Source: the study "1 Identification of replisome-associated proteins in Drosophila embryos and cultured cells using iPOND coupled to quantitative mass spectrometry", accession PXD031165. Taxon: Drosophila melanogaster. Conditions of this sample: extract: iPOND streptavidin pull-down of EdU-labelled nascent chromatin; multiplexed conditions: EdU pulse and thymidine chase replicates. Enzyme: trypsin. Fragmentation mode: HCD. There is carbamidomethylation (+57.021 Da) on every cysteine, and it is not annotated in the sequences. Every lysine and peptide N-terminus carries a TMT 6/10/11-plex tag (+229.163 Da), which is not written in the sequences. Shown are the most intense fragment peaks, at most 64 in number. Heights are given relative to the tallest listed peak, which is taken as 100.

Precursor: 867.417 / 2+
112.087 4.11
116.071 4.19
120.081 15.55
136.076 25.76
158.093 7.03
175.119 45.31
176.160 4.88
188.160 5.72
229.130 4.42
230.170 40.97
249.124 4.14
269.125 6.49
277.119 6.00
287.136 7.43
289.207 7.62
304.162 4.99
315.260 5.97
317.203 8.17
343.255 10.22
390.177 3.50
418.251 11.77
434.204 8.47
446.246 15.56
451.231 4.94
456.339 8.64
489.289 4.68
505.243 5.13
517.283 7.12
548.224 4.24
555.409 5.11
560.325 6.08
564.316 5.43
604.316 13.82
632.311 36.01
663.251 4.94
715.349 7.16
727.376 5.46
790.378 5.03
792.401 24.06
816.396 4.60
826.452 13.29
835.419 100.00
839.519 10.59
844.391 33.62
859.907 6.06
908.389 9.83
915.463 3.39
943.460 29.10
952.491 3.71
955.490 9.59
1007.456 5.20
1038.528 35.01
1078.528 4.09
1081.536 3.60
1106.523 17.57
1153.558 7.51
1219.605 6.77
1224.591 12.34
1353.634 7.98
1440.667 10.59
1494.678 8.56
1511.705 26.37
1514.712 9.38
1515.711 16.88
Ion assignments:
112.09: imm(R-17)
120.08: imm(F)
136.08: imm(Y)
158.09: y1-17
175.12: y1
230.17: intact tag
287.14: y2-17
289.21: a1
304.16: y2
317.20: b1
418.25: a2
434.20: y3-17
446.25: b2
451.23: y3
489.29: a3
517.28: b3
564.32: y4
604.32: a4
632.31: b4
715.35: b5-64
727.38: y5
826.45: y6
835.42: p-64^2
844.39: b6-64
908.39: b6
943.46: b7-64
955.49: y7
1007.46: b7
1038.53: y8-64
1106.52: b8-64
1153.56: y9-64
1219.61: b9-64
1224.59: y10-64
1353.63: y11-64
Ranked matches:
1. SEADM[+15.9949]EVYLFER, 99%
Monoisotopic mass: 1732.8181 Da; Explained intensity: 72%; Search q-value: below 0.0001; Source protein: LD06441p (mRpS35, Q9VZX6); Protein positions: 256-267; Residues the ladder does not order: none